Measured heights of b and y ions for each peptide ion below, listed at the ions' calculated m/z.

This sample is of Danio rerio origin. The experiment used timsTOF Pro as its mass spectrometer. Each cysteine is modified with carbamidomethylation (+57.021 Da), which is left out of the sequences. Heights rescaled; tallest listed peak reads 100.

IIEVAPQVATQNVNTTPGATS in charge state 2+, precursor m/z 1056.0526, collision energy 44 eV
* (356.22) 19 b3
* (432.21) 100 y5
* (455.29) 5 b4
* (526.32) 44 b5
* (533.26) 30 y6
* (634.30) 20 y7
* (748.35) 15 y8
* (751.43) 18 b7
* (847.42) 12 y9
* (850.50) 4 b8
* (921.54) 12 b9
* (961.46) 7 y10
* (1022.59) 7 b10
* (1150.65) 3 b11
* (1190.56) 5 y12
* (1261.60) 5 y13
* (1264.69) 3 b12
* (1360.67) 7 y14
* (1363.76) 19 b13
* (1656.82) 15 y17

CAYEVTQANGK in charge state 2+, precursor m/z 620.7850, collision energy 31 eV
* (232.08) 76 b2
* (318.18) 15 y3
* (389.21) 60 y4
* (395.14) 12 b3
* (517.27) 58 y5
* (524.18) 75 b4
* (618.32) 100 y6
* (623.25) 68 b5
* (717.39) 82 y7
* (724.30) 40 b6
* (846.43) 12 y8
* (852.36) 56 b7
* (1009.49) 86 y9
* (1080.53) 58 y10

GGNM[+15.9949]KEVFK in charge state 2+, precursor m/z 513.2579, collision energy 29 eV
* (229.09) 94 b3
* (294.18) 100 y2
* (376.13) 68 b4
* (393.25) 89 y3
* (504.22) 47 b5
* (522.29) 98 y4
* (633.27) 98 b6
* (650.39) 23 y5
* (732.33) 47 b7
* (797.42) 87 y6
* (879.40) 19 b8

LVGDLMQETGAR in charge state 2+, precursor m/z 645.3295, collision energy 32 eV
* (213.16) 10 b2
* (246.16) 9 y2
* (270.18) 16 b3
* (303.18) 10 y3
* (385.21) 28 b4
* (404.23) 20 y4
* (498.29) 14 b5
* (533.27) 20 y5
* (629.33) 11 b6
* (661.33) 41 y6
* (757.39) 4 b7
* (792.37) 100 y7
* (886.43) 12 b8
* (905.45) 29 y8
* (987.48) 2 b9
* (1020.48) 5 y9
* (1077.50) 75 y10
* (1176.57) 10 y11

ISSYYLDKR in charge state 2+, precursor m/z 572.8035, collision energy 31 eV
* (288.16) 36 b3
* (303.21) 60 y2
* (418.24) 33 y3
* (451.22) 47 b4
* (531.32) 100 y4
* (614.28) 62 b5
* (694.39) 92 y5
* (842.39) 27 b7
* (857.45) 54 y6
* (944.48) 88 y7
* (1031.52) 86 y8

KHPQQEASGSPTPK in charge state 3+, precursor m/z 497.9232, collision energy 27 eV
* (244.17) 49 y2
* (266.16) 46 b2
* (310.17) 73 b5++
* (345.21) 8 y3
* (363.21) 21 b3
* (374.69) 48 b6++
* (410.21) 58 b7++
* (437.22) 33 y9++
* (442.27) 48 y4
* (482.24) 35 b9++
* (491.27) 49 b4
* (501.25) 44 y10++
* (529.30) 52 y5
* (565.28) 25 y11++
* (586.32) 58 y6
* (613.80) 43 y12++
* (619.33) 63 b5
* (624.80) 26 b12++
* (673.33) 33 b13++
* (673.35) 100 y7
* (744.39) 73 y8
* (748.37) 8 b6
* (819.41) 30 b7
* (873.43) 8 y9

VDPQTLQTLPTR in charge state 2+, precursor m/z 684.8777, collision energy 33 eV
* (276.17) 43 y2
* (312.16) 37 b3
* (373.22) 33 y3
* (440.21) 9 b4
* (486.30) 26 y4
* (541.26) 41 b5
* (587.35) 47 y5
* (654.35) 51 b6
* (715.41) 100 y6
* (782.40) 11 b7
* (828.49) 52 y7
* (883.45) 61 b8
* (929.54) 60 y8
* (1057.60) 9 y9
* (1154.65) 23 y10
* (1269.68) 10 y11

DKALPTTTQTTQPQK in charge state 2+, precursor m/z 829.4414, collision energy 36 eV
* (244.13) 51 b2
* (315.17) 45 b3
* (372.22) 57 y3
* (428.25) 100 b4
* (500.28) 24 y4
* (601.33) 21 y5
* (702.38) 21 y6
* (727.40) 10 b7
* (828.45) 13 b8
* (830.44) 14 y7
* (931.48) 24 y8
* (1032.53) 24 y9
* (1133.58) 10 y10
* (1230.63) 22 y11